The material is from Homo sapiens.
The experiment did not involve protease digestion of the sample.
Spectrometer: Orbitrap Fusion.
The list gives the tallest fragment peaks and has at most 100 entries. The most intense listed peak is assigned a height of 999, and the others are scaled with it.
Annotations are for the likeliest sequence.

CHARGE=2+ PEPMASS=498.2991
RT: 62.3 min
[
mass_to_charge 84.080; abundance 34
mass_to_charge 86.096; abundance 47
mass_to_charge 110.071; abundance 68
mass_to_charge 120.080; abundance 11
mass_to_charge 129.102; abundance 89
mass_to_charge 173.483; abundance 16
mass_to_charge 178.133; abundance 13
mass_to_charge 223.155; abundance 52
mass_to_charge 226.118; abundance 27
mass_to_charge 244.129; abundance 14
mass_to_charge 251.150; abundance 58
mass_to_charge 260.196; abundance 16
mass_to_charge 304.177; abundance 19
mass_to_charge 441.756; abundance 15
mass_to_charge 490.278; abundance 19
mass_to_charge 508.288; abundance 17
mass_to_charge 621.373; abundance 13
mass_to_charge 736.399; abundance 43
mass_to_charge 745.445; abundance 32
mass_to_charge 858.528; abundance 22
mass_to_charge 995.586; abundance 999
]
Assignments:
mz,ion
84.08,K-NH3 immonium
86.10,L/I immonium
110.07,H immonium
223.16,a2
251.15,b2
260.20,y2
304.18,b3-H2O
490.28,b5-H2O
508.29,b5
621.37,b6
736.40,b7
745.45,y7
858.53,y8
995.59,prec
Plausible peptides:
1. HLASVLDKL: 98%
Molecular formula: C45H78N12O13
Precursor error: +2.5 ppm
Explained intensity: 89%
Bonds covered: 5 of 8
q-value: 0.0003
From protein: Multicilin (MCIDAS, D6RGH6)
Protein's organism: Homo sapiens
Stretches of unproven order: A3-V5, K8-L9